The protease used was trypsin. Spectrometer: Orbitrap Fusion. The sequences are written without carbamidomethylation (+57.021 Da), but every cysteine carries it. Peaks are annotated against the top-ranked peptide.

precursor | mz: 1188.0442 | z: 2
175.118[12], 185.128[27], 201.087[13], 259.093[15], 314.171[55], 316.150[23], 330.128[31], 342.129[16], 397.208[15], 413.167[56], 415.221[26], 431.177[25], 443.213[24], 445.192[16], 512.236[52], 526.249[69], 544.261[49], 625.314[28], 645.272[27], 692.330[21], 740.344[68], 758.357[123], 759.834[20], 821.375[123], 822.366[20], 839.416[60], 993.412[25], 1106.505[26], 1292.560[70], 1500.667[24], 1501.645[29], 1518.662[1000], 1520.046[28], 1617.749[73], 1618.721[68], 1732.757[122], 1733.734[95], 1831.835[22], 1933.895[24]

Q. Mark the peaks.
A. y1 +R = 175.118 | y8 = 692.330 | y9 +E = 821.375 | y11 +GD = 993.412 | y12 +L = 1106.505 | y14 +GE = 1292.560 | y16 +PE = 1518.662 | y16++ = 759.834 | y17 +V = 1617.749 | y18 +D = 1732.757 | y19 +V = 1831.835 | b2 +IA = 185.128 | b3 +E = 314.171 | b4 +E = 443.213 | b5 +T = 544.261 | b7 +VD = 758.357 | y16-H2O = 1500.667 | y16-NH3 = 1501.645 | b5-H2O = 526.249 | b6-H2O = 625.314 | b7-H2O = 740.344 | b8-H2O = 839.416 | a4 = 415.221 | int(AE) = 201.087 | int(EE) = 259.093 | int(TVD) = 316.150 | int(AEE) = 330.128 | int(PEGE) = 413.167 | int(AEET) = 431.177 | int(ETVD) = 445.192

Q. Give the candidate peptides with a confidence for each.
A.
- IAEETVDVPEGELGDEGGGTSASR	0.99

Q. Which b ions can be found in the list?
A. b2, b3, b4, b5 and b7.

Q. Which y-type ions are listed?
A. y1, y8, y9, y11, y12, y14, y16, y17, y18 and y19.